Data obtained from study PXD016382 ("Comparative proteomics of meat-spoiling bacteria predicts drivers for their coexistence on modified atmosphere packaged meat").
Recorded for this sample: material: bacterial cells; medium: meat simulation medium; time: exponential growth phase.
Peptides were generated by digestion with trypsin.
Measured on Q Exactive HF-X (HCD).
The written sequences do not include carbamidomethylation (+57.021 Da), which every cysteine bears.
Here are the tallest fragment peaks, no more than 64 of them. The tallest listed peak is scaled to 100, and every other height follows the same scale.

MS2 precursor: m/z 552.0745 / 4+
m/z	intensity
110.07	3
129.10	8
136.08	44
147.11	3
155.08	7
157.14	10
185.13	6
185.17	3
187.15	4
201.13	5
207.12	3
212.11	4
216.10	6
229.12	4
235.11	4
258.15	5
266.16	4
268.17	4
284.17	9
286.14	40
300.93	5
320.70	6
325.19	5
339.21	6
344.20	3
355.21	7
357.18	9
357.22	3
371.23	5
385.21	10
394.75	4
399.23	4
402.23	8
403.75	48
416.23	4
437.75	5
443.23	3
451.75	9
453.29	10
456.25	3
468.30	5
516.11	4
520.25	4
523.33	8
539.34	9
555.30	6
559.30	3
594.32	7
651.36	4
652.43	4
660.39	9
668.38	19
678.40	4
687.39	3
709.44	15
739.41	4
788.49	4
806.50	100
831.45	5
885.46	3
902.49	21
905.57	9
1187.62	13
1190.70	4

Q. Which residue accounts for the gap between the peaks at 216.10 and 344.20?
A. The spacing comes out at 128.10. That corresponds to lysine (K), residue mass 128.09.

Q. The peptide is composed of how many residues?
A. Peptide length = 21 residues.

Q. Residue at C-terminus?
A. K, lysine.

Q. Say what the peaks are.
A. {"806.50": "y(8)", "403.75": "y(8)^2", "136.08": "Imm-Y", "286.14": "IGD internal", "902.49": "b(8)", "668.38": "b(6)", "709.44": "y(7)", "1187.62": "b(11)", "157.14": "AI-CO internal", "385.21": "GDIV internal", "453.29": "y(9)^2", "451.75": "b(8)^2", "905.57": "y(9)", "539.34": "y(5)", "284.17": "y(2)", "129.10": "y(1)-H2O", "523.33": "PGLALA internal", "355.21": "y(3)", "155.08": "PG internal", "594.32": "b(11)^2", "185.13": "AI internal", "555.30": "b(5)", "339.21": "PGLA internal", "216.10": "b(2)", "831.45": "b(7)", "325.19": "PNI internal", "468.30": "y(4)", "201.13": "DI-CO internal", "212.11": "PN internal", "266.16": "y(2)-H2O", "652.43": "y(6)", "416.23": "b(7)^2", "268.17": "PGL internal", "229.12": "DI internal", "399.23": "IGDI internal", "1190.70": "y(12)", "235.11": "YA internal", "651.36": "b(6)-NH3", "559.30": "PNIYA internal", "885.46": "b(8)-NH3", "344.20": "b(3)", "110.07": "Imm-H", "207.12": "YA-CO internal", "443.23": "b(8)-NH3^2", "147.11": "y(1)"}

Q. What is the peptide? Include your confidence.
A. TNKPNIYAIGDIVPGLALAHK
Confidence: confident, 99%
Also possible: none

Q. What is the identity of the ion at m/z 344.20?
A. m/z 344.20 corresponds to b(3), i.e. the first 3 residues (TNK), charge 1+.

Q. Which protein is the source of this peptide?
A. Dihydrolipoyl dehydrogenase (lpdA, A0A7Z8G4T7, Carnobacterium divergens), residues 305 to 325.

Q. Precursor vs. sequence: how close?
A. Error in ppm: +16.8 (calculated m/z 552.0652).

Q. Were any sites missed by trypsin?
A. No, none.